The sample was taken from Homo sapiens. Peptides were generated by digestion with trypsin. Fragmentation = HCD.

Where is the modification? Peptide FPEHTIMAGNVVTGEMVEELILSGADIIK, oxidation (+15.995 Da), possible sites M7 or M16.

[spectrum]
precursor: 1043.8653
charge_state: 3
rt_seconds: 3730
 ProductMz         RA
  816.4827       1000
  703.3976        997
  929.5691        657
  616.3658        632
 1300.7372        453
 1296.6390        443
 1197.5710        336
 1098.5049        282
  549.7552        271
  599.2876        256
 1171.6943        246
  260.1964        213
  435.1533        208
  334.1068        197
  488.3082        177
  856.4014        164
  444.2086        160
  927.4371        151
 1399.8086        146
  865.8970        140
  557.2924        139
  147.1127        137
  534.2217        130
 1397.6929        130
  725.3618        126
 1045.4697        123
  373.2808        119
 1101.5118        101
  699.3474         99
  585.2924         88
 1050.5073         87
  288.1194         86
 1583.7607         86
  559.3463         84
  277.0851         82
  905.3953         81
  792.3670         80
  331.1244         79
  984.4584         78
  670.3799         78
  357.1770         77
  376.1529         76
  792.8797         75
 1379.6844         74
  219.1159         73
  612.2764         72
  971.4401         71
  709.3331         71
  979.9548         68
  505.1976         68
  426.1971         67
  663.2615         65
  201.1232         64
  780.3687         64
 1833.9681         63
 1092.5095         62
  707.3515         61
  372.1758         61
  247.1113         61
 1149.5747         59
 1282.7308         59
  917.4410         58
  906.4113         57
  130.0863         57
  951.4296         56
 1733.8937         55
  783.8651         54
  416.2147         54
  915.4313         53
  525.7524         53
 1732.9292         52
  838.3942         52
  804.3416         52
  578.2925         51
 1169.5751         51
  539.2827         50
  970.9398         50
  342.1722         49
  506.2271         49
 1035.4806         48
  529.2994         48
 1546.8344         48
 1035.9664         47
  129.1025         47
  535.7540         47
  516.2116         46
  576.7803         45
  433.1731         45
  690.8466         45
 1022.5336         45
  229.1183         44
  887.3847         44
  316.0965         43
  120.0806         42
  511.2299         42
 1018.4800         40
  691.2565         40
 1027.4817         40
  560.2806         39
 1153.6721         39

M16 accounts for b10 at 1098.5049, b11 at 1197.5710 and b12 at 1296.6390, which M7 cannot do. Assigned site M16: FPEHTIMAGNVVTGEM(+15.99)VEELILSGADIIK.

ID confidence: 0.99
Annotation: immonium F at 120.08 | y1-H2O at 129.10 | y1-NH3 at 130.09 | y1 at 147.11 | int. VT at 201.12 | int. VE at 229.12 | b4-H2O^2 at 247.11 | y2 at 260.20 | int. EM(+15.99) at 277.09 | int. TGE at 288.12 | int. GEM(+15.99)-H2O at 316.10 | int. SGAD at 331.12 | int. GEM(+15.99) at 334.11 | int. GADI at 357.18 | int. EEL at 372.18 | y3 at 373.28 | int. EM(+15.99)V at 376.15 | int. GEM(+15.99)V at 433.17 | int. TGEM(+15.99) at 435.15 | y4 at 488.31 | int. EM(+15.99)VE at 505.20 | b4 at 511.23 | b10^2 at 549.76 | y5 at 559.35 | int. PEHTI at 578.29 | b11^2 at 599.29 | b5 at 612.28 | y6 at 616.37 | b13^2 at 699.35 | y7 at 703.40 | b6-H2O at 707.35 | int. PEHTIM at 709.33 | b6 at 725.36 | b15-NH3^2 at 783.87 | y8 at 816.48 | b7-H2O at 838.39 | b7 at 856.40 | b16^2 at 865.90 | b17^2 at 915.43 | b8 at 927.44 | y9 at 929.57 | b18-H2O^2 at 970.94 | b18-NH3^2 at 971.44 | b18^2 at 979.95 | b9 at 984.46 | prec-CH4SO^3 at 1022.53 | b19-NH3^2 at 1035.97 | b20-NH3^2 at 1092.51 | b10 at 1098.50 | y11-H2O at 1153.67 | a11 at 1169.58 | y11 at 1171.69 | b11 at 1197.57 | y12-H2O at 1282.73 | b12 at 1296.64 | y12 at 1300.74 | b13-H2O at 1379.68 | b13 at 1397.69 | y13 at 1399.81 | y14 at 1546.83 | b15 at 1583.76